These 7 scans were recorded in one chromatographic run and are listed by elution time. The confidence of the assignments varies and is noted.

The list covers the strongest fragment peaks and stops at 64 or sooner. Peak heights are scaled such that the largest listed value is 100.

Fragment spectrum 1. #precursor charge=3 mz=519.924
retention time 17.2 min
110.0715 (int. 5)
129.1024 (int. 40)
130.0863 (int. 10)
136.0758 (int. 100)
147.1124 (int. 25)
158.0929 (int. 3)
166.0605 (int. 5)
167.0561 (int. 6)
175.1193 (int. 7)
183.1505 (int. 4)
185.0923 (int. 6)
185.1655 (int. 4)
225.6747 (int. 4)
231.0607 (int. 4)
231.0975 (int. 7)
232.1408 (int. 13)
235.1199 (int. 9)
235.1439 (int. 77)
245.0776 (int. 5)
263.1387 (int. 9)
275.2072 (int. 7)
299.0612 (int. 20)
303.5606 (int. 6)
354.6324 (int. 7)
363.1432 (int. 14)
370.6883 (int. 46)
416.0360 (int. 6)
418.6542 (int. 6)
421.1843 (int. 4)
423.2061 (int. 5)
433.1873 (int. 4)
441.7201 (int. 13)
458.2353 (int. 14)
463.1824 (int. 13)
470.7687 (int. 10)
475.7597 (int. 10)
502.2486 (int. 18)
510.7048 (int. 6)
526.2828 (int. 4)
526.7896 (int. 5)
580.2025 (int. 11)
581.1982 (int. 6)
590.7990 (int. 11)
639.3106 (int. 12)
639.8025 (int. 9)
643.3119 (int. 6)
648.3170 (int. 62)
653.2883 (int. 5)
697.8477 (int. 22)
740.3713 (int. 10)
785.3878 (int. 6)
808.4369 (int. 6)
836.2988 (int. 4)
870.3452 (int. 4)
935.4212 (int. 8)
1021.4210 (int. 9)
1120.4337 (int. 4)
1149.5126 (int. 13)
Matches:
#1 YVDEN(deam)QDRYVKK (weak, 60%)
#2 YVDENQ(deam)DRYVKK (very weak, 35%)
The peaks do not settle the modification site.
Organism: Bos taurus
Fragment annotation (first sequence):
- imm. Y, 136.0758
- a2, 235.1439
- y10(2+), 648.3170
- y1-H2O, 129.1024
- y1, 147.1124
- y11(2+), 697.8477
- y10-H2O(2+), 639.3106
- y9(2+), 590.7990
- y1-NH3, 130.0863
- b8, 1021.4210
- y10-NH3(2+), 639.8025
- b2, 263.1387
- y2, 275.2072
- y8(2+) M+1, 526.7896
- int DE, 245.0776
- y8(2+), 526.2828

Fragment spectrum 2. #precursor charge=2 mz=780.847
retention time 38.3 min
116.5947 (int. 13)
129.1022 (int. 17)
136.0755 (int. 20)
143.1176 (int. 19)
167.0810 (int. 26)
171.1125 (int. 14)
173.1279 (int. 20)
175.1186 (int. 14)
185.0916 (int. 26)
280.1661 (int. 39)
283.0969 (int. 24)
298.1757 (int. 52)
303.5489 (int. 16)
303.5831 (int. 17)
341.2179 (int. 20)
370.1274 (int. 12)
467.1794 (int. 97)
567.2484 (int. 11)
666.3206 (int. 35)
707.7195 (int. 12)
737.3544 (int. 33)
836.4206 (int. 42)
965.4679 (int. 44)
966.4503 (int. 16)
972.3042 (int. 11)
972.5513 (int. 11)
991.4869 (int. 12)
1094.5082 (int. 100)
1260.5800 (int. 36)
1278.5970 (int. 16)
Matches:
#1 AVTEGAHAVEEPSIC(triox) (strong, 85%)
Elemental formula: C63H101N17O27S
Backbone bonds with an ion: 8 of 14
Organism: Bos taurus
Fragment annotation:
- b11, 1094.5082
- y4, 467.1794
- int PSI, 298.1757
- b10, 965.4679
- b9, 836.4206
- int PSI-H2O, 280.1661
- b13-H2O, 1260.5800
- b7, 666.3206
- b8, 737.3544
- int PS, 185.0916
- int PS-H2O, 167.0810
- y2, 283.0969
- a2, 143.1176
- b13, 1278.5970
- b2, 171.1125
- y3, 370.1274

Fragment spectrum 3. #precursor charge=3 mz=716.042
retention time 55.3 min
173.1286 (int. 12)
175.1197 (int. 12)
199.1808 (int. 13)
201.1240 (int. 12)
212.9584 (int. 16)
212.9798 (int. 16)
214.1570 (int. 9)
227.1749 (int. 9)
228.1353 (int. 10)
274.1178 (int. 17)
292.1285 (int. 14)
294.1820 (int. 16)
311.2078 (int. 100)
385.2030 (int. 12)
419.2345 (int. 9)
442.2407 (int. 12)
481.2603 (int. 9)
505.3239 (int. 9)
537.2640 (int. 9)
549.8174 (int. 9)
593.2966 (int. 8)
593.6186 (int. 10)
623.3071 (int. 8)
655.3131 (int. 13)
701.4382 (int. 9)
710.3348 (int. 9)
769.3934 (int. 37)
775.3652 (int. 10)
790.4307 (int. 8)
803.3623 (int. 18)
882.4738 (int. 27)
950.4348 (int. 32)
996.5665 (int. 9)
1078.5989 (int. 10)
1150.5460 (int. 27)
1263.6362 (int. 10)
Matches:
#1 NIREQQILTVFHENFEK as its M+1 isotope (strong, 90%)
Elemental formula: C96H149N27O29
Backbone bonds with an ion: 7 of 16
Organism: Bos taurus
Fragment annotation:
- b6, 769.3934
- y7, 950.4348
- b7, 882.4738
- y9, 1150.5460
- y6, 803.3623
- b6(2+), 385.2030
- b2, 228.1353
- b9-H2O, 1078.5989
- y10, 1263.6362
- y4, 537.2640
- y10-H2O(2+), 623.3071

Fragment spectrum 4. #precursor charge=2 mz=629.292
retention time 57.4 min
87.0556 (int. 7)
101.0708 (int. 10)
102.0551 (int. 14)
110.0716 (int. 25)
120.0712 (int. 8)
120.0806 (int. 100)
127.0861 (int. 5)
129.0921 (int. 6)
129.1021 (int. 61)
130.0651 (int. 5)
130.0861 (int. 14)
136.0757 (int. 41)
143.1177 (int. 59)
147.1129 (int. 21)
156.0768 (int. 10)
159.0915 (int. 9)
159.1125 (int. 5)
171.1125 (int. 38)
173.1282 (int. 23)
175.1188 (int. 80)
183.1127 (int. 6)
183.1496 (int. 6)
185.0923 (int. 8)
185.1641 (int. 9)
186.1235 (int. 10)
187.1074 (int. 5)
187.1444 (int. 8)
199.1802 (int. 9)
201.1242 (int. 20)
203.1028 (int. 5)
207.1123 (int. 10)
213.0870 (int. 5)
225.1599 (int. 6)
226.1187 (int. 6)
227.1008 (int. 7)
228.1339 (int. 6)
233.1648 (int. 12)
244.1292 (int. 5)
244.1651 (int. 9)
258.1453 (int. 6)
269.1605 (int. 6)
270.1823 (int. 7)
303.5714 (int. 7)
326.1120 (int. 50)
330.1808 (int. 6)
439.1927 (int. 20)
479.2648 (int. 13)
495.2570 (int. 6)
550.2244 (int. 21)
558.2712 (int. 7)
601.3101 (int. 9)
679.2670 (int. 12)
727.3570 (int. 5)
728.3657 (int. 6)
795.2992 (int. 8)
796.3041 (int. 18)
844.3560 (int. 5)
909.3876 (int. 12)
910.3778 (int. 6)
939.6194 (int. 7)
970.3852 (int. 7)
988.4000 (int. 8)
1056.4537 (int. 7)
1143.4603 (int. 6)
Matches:
#1 GIVGSFEELC(triox)R (strong, 90%)
Elemental formula: C52H84N14O20S
Backbone bonds with an ion: 6 of 10
Organism: Bos taurus
Fragment annotation:
- imm. F, 120.0806
- y1, 175.1188
- a2, 143.1177
- y2, 326.1120
- b2, 171.1125
- y4-H2O, 550.2244
- y3, 439.1927
- imm. E, 102.0551
- y5-H2O, 679.2670
- y8, 988.4000
- y8-H2O, 970.3852
- b3, 270.1823
- int VGS-H2O, 226.1187
- int VGS, 244.1292
- y6, 844.3560

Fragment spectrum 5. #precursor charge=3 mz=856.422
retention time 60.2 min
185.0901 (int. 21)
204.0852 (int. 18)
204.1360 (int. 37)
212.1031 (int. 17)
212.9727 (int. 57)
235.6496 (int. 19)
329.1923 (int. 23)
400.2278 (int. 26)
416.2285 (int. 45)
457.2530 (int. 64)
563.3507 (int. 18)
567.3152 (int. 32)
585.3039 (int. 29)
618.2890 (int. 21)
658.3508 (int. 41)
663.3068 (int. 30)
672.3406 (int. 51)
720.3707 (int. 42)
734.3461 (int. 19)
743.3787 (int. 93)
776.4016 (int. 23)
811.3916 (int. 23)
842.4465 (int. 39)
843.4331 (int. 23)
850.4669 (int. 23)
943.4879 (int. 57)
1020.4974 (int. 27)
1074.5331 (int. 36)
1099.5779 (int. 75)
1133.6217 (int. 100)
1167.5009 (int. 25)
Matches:
#1 SNPNHIIEDM(ox)WLGVTVASQGPAGR as its M+2 isotope (strong, 90%)
Elemental formula: C110H173N33O36S
Backbone bonds with an ion: 11 of 23
Organism: Bos taurus
Fragment annotation:
- y8, 743.3787
- y12, 1099.5779
- y5, 457.2530
- y10, 943.4879
- y7, 672.3406
- y9, 842.4465
- b6, 663.3068
- y6, 585.3039
- y4, 400.2278
- b10, 1167.5009
- b7, 776.4016
- int NP, 212.1031

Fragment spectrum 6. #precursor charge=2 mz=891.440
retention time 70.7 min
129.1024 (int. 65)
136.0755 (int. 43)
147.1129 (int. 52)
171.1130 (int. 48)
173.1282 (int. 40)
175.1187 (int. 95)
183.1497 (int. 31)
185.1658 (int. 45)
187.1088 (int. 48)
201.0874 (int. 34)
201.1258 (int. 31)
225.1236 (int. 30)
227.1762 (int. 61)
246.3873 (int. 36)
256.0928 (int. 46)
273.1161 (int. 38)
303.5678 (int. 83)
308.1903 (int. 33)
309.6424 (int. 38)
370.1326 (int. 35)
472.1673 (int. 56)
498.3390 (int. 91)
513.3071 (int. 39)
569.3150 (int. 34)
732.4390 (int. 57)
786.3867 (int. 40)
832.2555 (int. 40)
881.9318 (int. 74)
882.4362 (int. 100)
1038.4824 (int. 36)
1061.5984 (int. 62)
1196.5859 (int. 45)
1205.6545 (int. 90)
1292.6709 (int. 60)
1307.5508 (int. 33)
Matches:
#1 QGSDTSGSDTLSFPLLR as its M+1 isotope (strong, 90%)
Elemental formula: C75H121N21O29
Backbone bonds with an ion: 7 of 16
Organism: Bos taurus
Fragment annotation:
- precursor-H2O(2+) M+1, 882.4362
- y1, 175.1187
- y4, 498.3390
- y11, 1205.6545
- precursor-H2O(2+), 881.9318
- y9, 1061.5984
- int LL, 227.1762
- y12, 1292.6709
- y6, 732.4390
- b5-NH3, 472.1673
- b3-NH3, 256.0928
- b3, 273.1161
- b4-H2O, 370.1326

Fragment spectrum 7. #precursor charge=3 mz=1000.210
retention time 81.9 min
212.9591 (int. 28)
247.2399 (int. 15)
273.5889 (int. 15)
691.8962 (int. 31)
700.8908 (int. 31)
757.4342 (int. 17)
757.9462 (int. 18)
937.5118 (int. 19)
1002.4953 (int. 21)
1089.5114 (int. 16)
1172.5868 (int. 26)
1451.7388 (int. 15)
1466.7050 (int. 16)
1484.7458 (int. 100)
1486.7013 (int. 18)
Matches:
#1 SSIM(ox)PFRALKRPLQFLGLFETSLC(pam)R as its M+1 isotope (weak, 50%)
Fragment annotation:
- y12, 1484.7458
- b12(2+), 700.8908
- b12-H2O(2+), 691.8962
- b9-NH3, 1002.4953
- b13(2+), 757.4342

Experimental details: The sample was prepared from Bos taurus. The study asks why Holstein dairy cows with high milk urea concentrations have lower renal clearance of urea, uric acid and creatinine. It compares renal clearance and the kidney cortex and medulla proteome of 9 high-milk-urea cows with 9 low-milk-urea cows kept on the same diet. Recorded for this sample: strain: German Holstein; material: kidney cortex and medulla; medium: total mixed ration, 15% crude protein. For digestion, trypsin was used. Spectra were acquired on Q Exactive HF.